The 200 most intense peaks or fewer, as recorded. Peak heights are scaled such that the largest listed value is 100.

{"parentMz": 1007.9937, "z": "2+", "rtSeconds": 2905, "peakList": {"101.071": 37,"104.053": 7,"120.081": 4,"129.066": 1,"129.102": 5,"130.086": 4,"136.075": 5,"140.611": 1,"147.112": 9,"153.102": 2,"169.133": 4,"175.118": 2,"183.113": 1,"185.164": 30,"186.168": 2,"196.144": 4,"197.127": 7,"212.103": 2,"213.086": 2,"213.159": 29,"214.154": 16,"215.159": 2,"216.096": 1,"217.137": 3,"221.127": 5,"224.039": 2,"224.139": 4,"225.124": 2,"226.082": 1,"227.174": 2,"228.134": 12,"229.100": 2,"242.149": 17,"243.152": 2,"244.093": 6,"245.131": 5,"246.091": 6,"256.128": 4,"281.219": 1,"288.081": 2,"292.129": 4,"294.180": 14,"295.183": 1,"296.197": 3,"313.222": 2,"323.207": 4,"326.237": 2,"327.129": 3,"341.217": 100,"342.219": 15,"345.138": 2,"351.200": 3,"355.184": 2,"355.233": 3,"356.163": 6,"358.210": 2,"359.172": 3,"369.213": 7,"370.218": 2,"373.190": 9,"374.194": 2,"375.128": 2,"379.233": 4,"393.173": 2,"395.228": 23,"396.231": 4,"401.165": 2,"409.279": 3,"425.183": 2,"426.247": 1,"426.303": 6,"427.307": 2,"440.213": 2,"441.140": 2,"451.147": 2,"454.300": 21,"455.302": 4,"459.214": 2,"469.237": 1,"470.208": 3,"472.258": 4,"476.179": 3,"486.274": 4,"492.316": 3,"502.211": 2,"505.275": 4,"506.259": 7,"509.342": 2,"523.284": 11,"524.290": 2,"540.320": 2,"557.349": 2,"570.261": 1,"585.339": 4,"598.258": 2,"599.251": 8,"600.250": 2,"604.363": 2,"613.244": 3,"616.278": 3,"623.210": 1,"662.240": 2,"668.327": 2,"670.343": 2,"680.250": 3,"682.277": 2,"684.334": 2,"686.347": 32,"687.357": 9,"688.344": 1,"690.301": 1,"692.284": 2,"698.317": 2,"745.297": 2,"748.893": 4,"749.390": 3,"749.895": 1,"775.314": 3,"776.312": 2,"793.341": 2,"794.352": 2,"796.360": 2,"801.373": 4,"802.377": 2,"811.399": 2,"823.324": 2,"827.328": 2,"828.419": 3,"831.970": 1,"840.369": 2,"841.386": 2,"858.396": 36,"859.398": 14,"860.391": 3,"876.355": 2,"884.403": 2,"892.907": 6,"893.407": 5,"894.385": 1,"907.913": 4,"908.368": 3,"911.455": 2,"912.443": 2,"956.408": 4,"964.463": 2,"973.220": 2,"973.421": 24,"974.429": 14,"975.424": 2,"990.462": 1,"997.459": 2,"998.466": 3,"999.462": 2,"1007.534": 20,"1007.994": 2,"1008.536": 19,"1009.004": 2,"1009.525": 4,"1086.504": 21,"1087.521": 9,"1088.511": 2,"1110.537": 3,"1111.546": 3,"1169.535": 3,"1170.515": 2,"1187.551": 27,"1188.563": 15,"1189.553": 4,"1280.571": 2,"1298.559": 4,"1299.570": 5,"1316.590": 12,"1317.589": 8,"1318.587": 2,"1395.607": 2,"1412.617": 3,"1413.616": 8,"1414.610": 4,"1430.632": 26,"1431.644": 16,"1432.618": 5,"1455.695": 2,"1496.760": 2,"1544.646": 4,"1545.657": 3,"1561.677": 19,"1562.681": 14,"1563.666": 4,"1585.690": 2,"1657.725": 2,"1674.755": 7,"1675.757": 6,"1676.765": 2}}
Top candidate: LVQLMNETLDGDYQTFK
How sure: very strong
Molecular formula: C89H139N21O30S | Error: +0.5 ppm
Interpreted peaks: b_3 at 341.22; imm. Q at 101.07; y_7 at 858.40; y_5 at 686.35; a_2 at 185.16; b_2 at 213.16; y_10 at 1187.55; y_12 at 1430.63; y_8 at 973.42; y_3 at 395.23; y_9 at 1086.50; b_4 at 454.30; y_13 at 1561.68; internal-QL at 242.15; y_12+i at 1431.64; internal-QL-CO at 214.15; b_3+i at 342.22; y_10+i at 1188.56; y_2 at 294.18; y_13+i at 1562.68; y_8+i at 974.43; y_7+i at 859.40; y_11 at 1316.59; internal-VQ at 228.13; y_4 at 523.28; y_1 at 147.11; y_5+i at 687.36; internal-QLM at 373.19; y_11+i at 1317.59; y_12-NH3 at 1413.62; imm. M at 104.05; y_14 at 1674.76; y_4-NH3 at 506.26; y_14+i at 1675.76; y_15-H2O^2 at 892.91; internal-MN at 246.09; a_4 at 426.30; internal-NE at 244.09; y_15-H2O^2+i at 893.41; imm. Y at 136.08; y_1-H2O at 129.10; y_11-NH3 at 1299.57; internal-LM at 245.13; internal-VQLM at 472.26; y_4-H2O at 505.28; y_3+i at 396.23; y_13-NH3 at 1544.65; b_5 at 585.34; imm. F at 120.08; y_6 at 801.37; y_1-NH3 at 130.09; b_4+i at 455.30; internal-YQ at 292.13; y_12-NH3+i at 1414.61; b_3-H2O at 323.21; internal-LM-CO at 217.14; y_13-NH3+i at 1545.66; y_12-H2O at 1412.62; b_7 at 828.42; internal-NET-H2O at 327.13; y_10-H2O at 1169.54; internal-MNET at 476.18; internal-LMN at 359.17; y_6+i at 802.38; internal-DGD at 288.08; internal-DGDY at 451.15; internal-NET at 345.14; internal-QL+i at 243.15; y_8+2i at 975.42; y_14-NH3 at 1657.73; parent^2 at 1007.99; b_8-H2O at 911.46; y_10-NH3 at 1170.52; internal-YQT at 393.17; a_5 at 557.35; internal-LDGD at 401.17; y_14+2i at 1676.77; a_2+i at 186.17; y_11+2i at 1318.59; y_4+i at 524.29; internal-QL-CO+i at 215.16; b_8-NH3 at 912.44; a_3 at 313.22; internal-QLM+i at 374.19; b_7-NH3 at 811.40; a_4+i at 427.31; internal-NE-H2O at 226.08; internal-NE-CO at 216.10; y_2+i at 295.18

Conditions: Enzymatic digestion was performed using trypsin. Mass spectrometer: Q Exactive HF.